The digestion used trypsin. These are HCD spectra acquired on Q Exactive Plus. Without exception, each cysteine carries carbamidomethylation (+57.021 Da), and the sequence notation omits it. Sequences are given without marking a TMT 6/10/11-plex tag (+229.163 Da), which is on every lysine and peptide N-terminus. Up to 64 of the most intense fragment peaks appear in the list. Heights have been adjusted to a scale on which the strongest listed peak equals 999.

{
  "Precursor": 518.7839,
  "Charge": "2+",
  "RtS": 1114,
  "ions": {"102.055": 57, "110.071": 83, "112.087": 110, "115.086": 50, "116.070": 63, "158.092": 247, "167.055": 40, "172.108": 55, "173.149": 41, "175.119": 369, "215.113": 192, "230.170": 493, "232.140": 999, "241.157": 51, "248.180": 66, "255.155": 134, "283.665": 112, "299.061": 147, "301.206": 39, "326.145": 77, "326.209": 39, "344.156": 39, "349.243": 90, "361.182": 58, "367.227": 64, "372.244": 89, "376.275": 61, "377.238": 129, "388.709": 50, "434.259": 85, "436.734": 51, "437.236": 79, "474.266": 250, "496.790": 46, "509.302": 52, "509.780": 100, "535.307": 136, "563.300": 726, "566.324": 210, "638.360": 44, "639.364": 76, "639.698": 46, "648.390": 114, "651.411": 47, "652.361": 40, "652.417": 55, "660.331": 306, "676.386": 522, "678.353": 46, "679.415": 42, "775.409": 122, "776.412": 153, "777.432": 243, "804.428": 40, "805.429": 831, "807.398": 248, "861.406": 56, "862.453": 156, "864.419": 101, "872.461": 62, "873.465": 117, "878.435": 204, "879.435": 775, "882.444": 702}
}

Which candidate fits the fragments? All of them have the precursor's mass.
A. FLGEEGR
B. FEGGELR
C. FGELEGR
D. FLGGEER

Option: C; peptide: FGELEGR. b and y ions with a match: 8 for A, 6 for B, 11 for C and 4 for D.

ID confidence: very strong
Ion assignments: y1 at 175.119 | y2 at 232.140 | y3 at 361.182 | y4 at 474.266 | y6 at 660.331 | b1 at 377.238 | b2 at 434.259 | b3 at 563.300 | b4 at 676.386 | b5 at 805.429 | b6 at 862.453 | y1-NH3 at 158.092 | y2-NH3 at 215.113 | y3-NH3 at 344.156 | a1 at 349.243 | a3 at 535.307 | a4 at 648.390 | a5 at 777.432 | precursor-H2O^2 at 509.780 | imm E at 102.055 | imm R-NH3 at 112.087 | whole tag at 230.170
Apparently also in the isolation window: AAHGIPPDFLQR (3+, m/z 517.62): b2 at 372.244 | b3 at 509.302 | b4 at 566.324 | y5 at 678.353 | y6 at 775.409 | y7 at 872.461